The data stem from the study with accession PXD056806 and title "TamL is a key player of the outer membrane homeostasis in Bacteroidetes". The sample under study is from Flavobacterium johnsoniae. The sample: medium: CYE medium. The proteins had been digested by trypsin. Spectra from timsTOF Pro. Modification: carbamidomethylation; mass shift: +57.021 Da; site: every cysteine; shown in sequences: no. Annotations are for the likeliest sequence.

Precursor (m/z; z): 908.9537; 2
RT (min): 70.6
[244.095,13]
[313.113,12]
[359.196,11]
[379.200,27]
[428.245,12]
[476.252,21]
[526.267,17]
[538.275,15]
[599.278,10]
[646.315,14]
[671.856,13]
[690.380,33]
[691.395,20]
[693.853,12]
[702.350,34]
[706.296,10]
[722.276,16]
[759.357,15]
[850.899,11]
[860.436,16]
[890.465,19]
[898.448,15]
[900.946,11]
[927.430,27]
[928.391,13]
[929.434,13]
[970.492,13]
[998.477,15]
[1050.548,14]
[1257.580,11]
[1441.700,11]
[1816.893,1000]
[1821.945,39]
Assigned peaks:
ion	m/z
y(3) +MTK	379.20
y(4) +F	526.27
y(8)	927.43
y(9) +A	998.48
y(13) 2+	759.36
b(6)	690.38
b(8) +EA	890.47
b(12) 2+	646.32
y(15)-NH3 2+	850.90
precursor	1816.89
Potential peptides:
#1 VTVDKFEASAGWFMTK (90%)
Elemental formula: C84H125N19O24S
Theoretical neutral mass: 1815.8866 Da
Precursor error: +3.5 ppm
Intensity explained: 77%
Bonds covered: 6 of 15
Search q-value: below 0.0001
Species: Flavobacterium johnsoniae
Order not shown by the fragments: V1-V3, D4-F6, S9-W12, M14-K16